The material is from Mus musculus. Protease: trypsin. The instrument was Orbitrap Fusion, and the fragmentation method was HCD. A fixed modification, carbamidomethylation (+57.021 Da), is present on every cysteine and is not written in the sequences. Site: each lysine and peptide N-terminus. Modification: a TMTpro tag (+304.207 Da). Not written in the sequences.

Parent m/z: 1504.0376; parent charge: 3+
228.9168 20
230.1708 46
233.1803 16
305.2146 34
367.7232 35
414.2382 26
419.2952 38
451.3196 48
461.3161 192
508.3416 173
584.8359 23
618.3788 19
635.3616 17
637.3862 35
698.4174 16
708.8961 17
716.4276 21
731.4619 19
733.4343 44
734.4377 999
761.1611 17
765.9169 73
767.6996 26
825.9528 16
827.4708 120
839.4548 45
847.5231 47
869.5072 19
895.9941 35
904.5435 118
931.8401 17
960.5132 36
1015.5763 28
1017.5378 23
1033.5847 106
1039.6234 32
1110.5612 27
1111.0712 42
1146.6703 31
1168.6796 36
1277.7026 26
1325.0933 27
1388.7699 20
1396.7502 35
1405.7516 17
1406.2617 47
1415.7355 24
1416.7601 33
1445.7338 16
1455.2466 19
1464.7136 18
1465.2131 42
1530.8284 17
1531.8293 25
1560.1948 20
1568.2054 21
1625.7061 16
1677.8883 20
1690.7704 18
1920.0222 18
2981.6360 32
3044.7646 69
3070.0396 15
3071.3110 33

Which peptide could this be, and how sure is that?
  RPPGDVLETFNFLENADDS[+79.9663]DEEENDMIEGIPEGK | 99%

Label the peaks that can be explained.
305.2146 cleaved tag, 367.7232 y4^2, 414.2382 b5^2, 451.3196 y1, 461.3161 b1, 508.3416 y2, 584.8359 b8^2, 635.3616 b9^2, 637.3862 y3, 708.8961 b10^2, 716.4276 y4-18, 734.4377 y4, 765.9169 b11^2, 827.4708 b5, 839.4548 b12^2, 847.5231 y5, 895.9941 b13^2, 904.5435 y6, 960.5132 b14^2, 1015.5763 y7-18, 1017.5378 b15^2, 1033.5847 y7, 1039.6234 b7, 1110.5612 b17^2, 1111.0712 b17^2 isotope, 1146.6703 y8, 1277.7026 y9, 1530.8284 b11, 1531.8293 b11 isotope, 1568.2054 b25-98^2, 1677.8883 b12, 1920.0222 b14

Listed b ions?
b1, b5, b7, b8, b9, b10, b11, b12, b13, b14, b15 and b17.